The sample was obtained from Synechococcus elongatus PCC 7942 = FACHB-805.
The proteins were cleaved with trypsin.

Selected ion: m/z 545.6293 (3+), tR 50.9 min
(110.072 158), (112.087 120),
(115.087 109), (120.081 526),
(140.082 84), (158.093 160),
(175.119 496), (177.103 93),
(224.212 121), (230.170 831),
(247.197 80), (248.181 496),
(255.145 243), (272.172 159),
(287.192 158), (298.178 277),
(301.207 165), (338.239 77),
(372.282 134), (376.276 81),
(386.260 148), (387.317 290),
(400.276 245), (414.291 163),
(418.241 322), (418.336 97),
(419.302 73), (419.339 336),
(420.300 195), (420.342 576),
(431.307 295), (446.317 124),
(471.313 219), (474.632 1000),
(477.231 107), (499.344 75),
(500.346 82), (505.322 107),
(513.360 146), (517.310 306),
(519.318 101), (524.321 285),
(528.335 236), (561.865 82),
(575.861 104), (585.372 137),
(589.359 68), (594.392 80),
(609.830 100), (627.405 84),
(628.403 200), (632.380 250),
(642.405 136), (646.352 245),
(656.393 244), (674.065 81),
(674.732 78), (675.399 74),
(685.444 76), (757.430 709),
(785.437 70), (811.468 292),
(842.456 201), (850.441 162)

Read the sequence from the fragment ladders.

The precursor at m/z 545.6293 with charge 3+ has a neutral mass of 1633.866 Da.

From a start of water plus a proton (19.018), the y ions read from the C-terminal end:
y1 175.119: +156.101 = R
y? 418.241: +243.122 = a gap that fits R + S (order open)
y? 517.310: +99.069 = V
y? 646.352: +129.042 = E
y? 850.441: +204.089 = a gap that fits F + G (order open)
Remaining mass between the last y ion and MH+: 784.43 = a gap of unknown composition

In the b series, reading runs from the N-terminus and begins at a proton (1.007):
b1 301.207: +300.200 = A with the terminal +229.16
b2 414.291: +113.084 = L/I
b3 471.313: +57.022 = G
b4 528.335: +57.022 = G
b5 656.393: +128.058 = Q
b6 785.437: +129.044 = E
b7 842.456: +57.019 = G

The complement of y 646.352 lies 147.07 from b 842.456: F

These steps get as far as [TMT6plex]-ALGGQEGFEV<gap 243.122>R, leaving the gaps open. Mass does not tell L from I, so L stands for either.

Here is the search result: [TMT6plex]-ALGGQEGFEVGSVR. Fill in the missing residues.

The gap of 243.122 is GSV, calculated 243.122.
The peptide's calculated mass is 1633.863 Da.

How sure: confident, 99%
Ions assigned:
112.087: Imm-R-NH3
120.081: Imm-F
158.093: y1-NH3
175.119: y1
230.170: intact tag
301.207: b1
414.291: b2
418.241: y4
471.313: b3
517.310: y5
528.335: b4
646.352: y6
656.393: b5
785.437: b6
842.456: b7
850.441: y8